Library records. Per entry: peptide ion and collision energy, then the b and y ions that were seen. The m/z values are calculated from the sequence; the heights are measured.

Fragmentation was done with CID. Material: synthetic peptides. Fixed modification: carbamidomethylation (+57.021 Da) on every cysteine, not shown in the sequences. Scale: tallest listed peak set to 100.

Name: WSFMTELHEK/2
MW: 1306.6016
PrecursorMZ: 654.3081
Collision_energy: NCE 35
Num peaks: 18
274.119 14 b2
276.155 10 y2
413.214 17 y3
421.187 13 b3
444.218 2 y7 2+
517.752 61 y8 2+
526.298 23 y4
552.228 10 b4
561.268 22 y9 2+
581.255 3 b9 2+
756.389 75 y6
782.318 3 b6
887.429 58 y7
895.402 5 b7
1032.461 20 b8
1034.498 100 y8
1121.530 27 y9
1161.503 9 b9

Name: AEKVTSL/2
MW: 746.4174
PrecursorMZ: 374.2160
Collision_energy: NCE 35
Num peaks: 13
132.102 12 y1
201.087 40 b2
219.134 21 y2
308.669 3 b6 2+
320.182 7 y3
329.182 6 b3
338.697 2 y6 2+
419.250 5 y4
428.250 7 b4
529.298 22 b5
547.345 100 y5
616.330 30 b6
676.388 7 y6

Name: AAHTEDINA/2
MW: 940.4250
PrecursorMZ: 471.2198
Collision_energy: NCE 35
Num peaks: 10
204.098 14 y2
317.182 2 y3
369.674 6 b7 2+
426.696 100 b8 2+
432.209 1 y4
435.701 2 y8 2+
510.231 2 b5
625.258 5 b6
738.342 35 b7
852.385 4 b8

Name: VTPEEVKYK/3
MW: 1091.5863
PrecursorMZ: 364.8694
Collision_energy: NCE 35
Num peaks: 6
201.123 22 b2
269.173 5 y4 2+
298.176 3 b3
438.271 3 y3
446.742 100 y7 2+
497.266 5 y8 2+

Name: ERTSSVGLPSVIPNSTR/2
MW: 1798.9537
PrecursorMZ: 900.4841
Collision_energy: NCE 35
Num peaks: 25
286.151 2 b2
387.199 2 b3
557.299 9 b11 2+
570.822 4 y11 2+
574.294 23 y5
660.331 2 b6
687.378 8 y6
717.353 13 b7
719.388 2 b14 2+
786.447 6 y7
813.428 6 b16 2+
830.437 15 b8
835.963 100 y16 2+
873.479 8 y8
970.532 47 y9
1014.521 4 b10
1083.616 6 y10
1113.590 9 b11
1140.637 19 y11
1226.674 34 b12
1239.706 6 y12
1326.738 4 y13
1413.770 4 y14
1514.817 9 y15
1625.849 6 b16

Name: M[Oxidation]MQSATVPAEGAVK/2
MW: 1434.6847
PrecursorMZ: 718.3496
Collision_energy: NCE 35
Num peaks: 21
246.181 1 y2
279.083 8 b2
374.240 4 y4
407.142 11 b3
494.174 6 b4
503.282 1 y5
565.211 19 b5
574.320 4 y6
579.312 2 y12 2+
644.832 6 y13 2+
666.259 10 b6
671.372 100 y7
765.327 20 b7
770.441 22 y8
871.488 42 y9
942.525 21 y10
1029.557 17 y11
1062.459 2 b10
1157.616 26 y12
1190.518 2 b12
1289.586 3 b13

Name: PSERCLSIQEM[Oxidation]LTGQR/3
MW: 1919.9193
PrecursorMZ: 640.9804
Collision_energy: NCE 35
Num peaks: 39
231.127 4 y4 2+
235.622 2 b4 2+
303.178 4 y2
314.135 4 b3
315.637 4 b5 2+
360.199 76 y3
361.187 25 y6 2+
372.179 18 b6 2+
415.695 20 b7 2+
425.708 13 y7 2+
461.247 100 y4
470.236 13 b4
472.237 27 b8 2+
489.737 22 y8 2+
536.266 89 b9 2+
546.279 24 y9 2+
574.331 80 y5
589.795 29 y10 2+
600.788 60 b10 2+
630.266 35 b5
674.305 69 b11 2+
721.366 67 y6
726.353 7 y12 2+
730.847 62 b12 2+
743.350 42 b6
781.371 56 b13 2+
804.403 15 y13 2+
809.882 9 b14 2+
830.383 42 b7
850.409 89 y7
868.925 18 y14 2+
873.911 24 b15 2+
912.441 24 y15 2+
943.467 58 b8
978.467 51 y8
1071.525 24 b9
1091.551 5 y9
1178.583 5 y10
1200.568 5 b10

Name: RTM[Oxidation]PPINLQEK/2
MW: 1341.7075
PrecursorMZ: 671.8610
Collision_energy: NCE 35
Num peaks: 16
258.156 40 b2
276.155 30 y2
404.214 10 y3
405.191 40 b3
469.769 40 y8 2+
517.298 30 y4
534.287 20 b9 2+
598.808 30 b10 2+
599.297 20 b5
631.341 100 y5
712.381 40 b6
826.424 70 b7
938.531 30 y8
939.508 60 b8
1067.567 60 b9
1196.609 50 b10

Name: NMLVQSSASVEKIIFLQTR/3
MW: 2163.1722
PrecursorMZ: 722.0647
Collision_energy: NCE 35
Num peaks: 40
246.091 6 b2
259.158 1 y4 2+
276.167 2 y2
332.692 2 y5 2+
359.175 16 b3
389.235 2 y6 2+
404.225 5 y3
445.777 2 y7 2+
458.243 10 b4
509.824 3 y8 2+
517.309 10 y4
574.345 5 y9 2+
586.302 9 b5
623.880 6 y10 2+
637.824 11 b12 2+
664.378 23 y5
667.396 8 y11 2+
673.334 11 b6
694.366 40 b13 2+
702.914 49 y12 2+
746.430 8 y13 2+
750.908 7 b14 2+
760.366 5 b7
777.462 13 y6
789.946 14 y14 2+
824.442 7 b15 2+
831.403 5 b8
853.975 58 y15 2+
880.984 6 b16 2+
890.546 4 y7
903.510 76 y16 2+
918.435 4 b9
945.014 18 b17 2+
960.052 100 y17 2+
995.538 4 b18 2+
1017.503 8 b10
1018.641 7 y8
1025.572 25 y18 2+
1147.683 2 y9
1274.641 1 b12